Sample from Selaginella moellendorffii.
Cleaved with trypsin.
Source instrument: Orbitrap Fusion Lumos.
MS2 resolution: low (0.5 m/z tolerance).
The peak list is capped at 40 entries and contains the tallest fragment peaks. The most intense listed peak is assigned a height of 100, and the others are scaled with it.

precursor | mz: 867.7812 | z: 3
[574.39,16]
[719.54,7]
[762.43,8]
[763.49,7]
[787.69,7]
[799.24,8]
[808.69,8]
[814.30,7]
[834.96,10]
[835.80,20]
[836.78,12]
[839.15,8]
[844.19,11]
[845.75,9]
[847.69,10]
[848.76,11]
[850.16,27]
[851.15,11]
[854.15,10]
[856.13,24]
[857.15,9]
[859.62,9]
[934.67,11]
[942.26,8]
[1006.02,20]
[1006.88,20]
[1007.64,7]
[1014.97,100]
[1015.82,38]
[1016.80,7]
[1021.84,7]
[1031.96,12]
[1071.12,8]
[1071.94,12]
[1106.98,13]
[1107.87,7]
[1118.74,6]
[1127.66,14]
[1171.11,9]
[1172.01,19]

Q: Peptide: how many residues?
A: Residues: 23.

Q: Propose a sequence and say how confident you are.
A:
  FLEALPEDLRAEVLASQQNQSSR | 99%

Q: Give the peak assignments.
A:
574.39 b(5) or y(5)-17
719.54 y(6)
787.69 y(14)^2
799.24 b(14)^2
844.19 y(15)^2
847.69 y(7)
934.67 y(8)
942.26 b(17)^2
1014.97 y(18)^2
1071.12 y(19)^2
1106.98 y(20)^2
1118.74 y(10)

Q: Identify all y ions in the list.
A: y6, y7, y8, y10, y14, y15, y18, y19 and y20.

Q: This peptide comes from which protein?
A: HECT-type E3 ubiquitin transferase (UPL1-1, D8T159), residues 2492 to 2514; it is shared, with other genes numbering 1.